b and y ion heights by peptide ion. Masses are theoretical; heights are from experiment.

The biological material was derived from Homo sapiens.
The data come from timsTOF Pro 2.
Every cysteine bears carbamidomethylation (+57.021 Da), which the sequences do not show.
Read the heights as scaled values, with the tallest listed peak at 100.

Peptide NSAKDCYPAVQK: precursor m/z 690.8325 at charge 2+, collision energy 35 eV
273.119 | 85 b3
275.171 | 40 y2
374.240 | 41 y3
401.214 | 45 b4
445.277 | 9 y4
516.241 | 100 b5
542.330 | 79 y5
676.272 | 9 b6
705.393 | 43 y6
839.335 | 24 b7
865.424 | 34 y7
980.451 | 86 y8
1007.425 | 63 b9
1106.494 | 62 b10
1108.546 | 45 y9
1179.583 | 51 y10
1234.552 | 26 b11

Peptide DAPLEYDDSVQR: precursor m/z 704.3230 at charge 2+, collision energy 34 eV
284.124 | 92 b3
397.208 | 34 b4
402.246 | 50 y3
489.278 | 86 y4
526.251 | 100 b5
604.305 | 62 y5
689.314 | 86 b6
719.332 | 69 y6
882.395 | 73 y7
1011.438 | 78 y8
1124.522 | 81 y9
1221.575 | 15 y10

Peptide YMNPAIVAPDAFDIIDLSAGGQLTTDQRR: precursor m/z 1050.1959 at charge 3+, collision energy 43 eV
295.111 | 20 b2
388.704 | 15 y6++
409.154 | 33 b3
445.246 | 27 y7++
459.279 | 19 y3
506.207 | 31 b4
577.244 | 34 b5
675.353 | 22 y5
690.328 | 46 b6
789.396 | 30 b7
860.433 | 14 b8
872.471 | 15 y16++
1039.037 | 28 y19++
1145.077 | 28 y21++
1180.596 | 46 y22++
1230.130 | 100 y23++
1286.672 | 40 y24++
1322.190 | 22 y25++
1370.717 | 44 y26++
1402.740 | 14 y13
1427.738 | 9 y27++

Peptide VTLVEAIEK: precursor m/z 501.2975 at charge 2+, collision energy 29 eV
389.239 | 21 y3
460.277 | 100 y4
589.319 | 28 y5
688.388 | 100 y6
801.472 | 23 y7
902.519 | 60 y8

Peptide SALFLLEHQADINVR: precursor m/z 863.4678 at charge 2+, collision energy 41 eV
272.160 | 84 b3
388.230 | 11 y3
419.229 | 26 b4
501.314 | 100 y4
532.313 | 60 b5
616.341 | 23 y5
645.397 | 55 b6
687.378 | 75 y6
774.440 | 64 b7
815.437 | 71 y7
911.499 | 10 b8
952.496 | 25 y8
1039.557 | 34 b9
1081.538 | 70 y9
1110.594 | 10 b10
1194.623 | 46 y10
1225.621 | 35 b11
1307.707 | 23 y11
1338.705 | 10 b12
1454.775 | 10 y12

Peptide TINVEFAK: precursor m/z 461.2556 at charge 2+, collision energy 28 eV
218.150 | 100 y2
365.218 | 62 y3
428.250 | 20 b4
494.261 | 56 y4
593.329 | 41 y5
707.372 | 62 y6
820.456 | 10 y7

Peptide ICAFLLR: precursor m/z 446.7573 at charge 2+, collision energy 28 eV
288.203 | 52 y2
401.287 | 39 y3
492.228 | 50 b4
548.355 | 50 y4
619.393 | 33 y5
779.423 | 100 y6

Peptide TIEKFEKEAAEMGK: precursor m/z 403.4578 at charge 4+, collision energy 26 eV
335.175 | 100 y3
432.218 | 54 y8++
464.217 | 34 y4
535.254 | 33 y5
606.292 | 32 y6
735.334 | 59 y7
748.388 | 13 b6
992.472 | 33 y9
1139.540 | 13 y10